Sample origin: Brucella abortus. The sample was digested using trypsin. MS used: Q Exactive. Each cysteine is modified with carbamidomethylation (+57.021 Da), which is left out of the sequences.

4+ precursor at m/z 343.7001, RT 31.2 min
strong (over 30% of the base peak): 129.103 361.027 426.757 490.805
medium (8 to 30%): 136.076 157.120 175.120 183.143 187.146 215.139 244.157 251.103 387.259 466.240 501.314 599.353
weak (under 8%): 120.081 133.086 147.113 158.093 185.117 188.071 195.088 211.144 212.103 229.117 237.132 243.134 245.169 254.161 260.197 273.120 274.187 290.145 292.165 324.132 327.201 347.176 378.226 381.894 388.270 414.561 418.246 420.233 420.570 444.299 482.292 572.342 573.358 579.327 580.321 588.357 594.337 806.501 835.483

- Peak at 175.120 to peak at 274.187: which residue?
  The interval measures 99.067 and matches valine (V), residue mass 99.068.

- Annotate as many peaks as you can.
  y1: 175.12
y2: 274.19
y5: 599.35
y6++: 378.23
y7++: 426.76
y8++: 490.81
y9++: 572.34
y9+++: 381.89
y10+++: 420.23
b2: 229.12
y1-NH3: 158.09
y7-NH3: 835.48
y7-NH3++: 418.25
y8-NH3++: 482.29
PR internal: 254.16
YK internal: 292.17
PRPD internal: 466.24
PRPDL internal: 579.33
Imm-Y: 136.08

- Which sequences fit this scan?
  1) IDYKPRPDLVR (confidence 0.99)

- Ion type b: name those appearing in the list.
  b2.

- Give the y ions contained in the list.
  y1, y2, y5, y6, y7, y8, y9 and y10.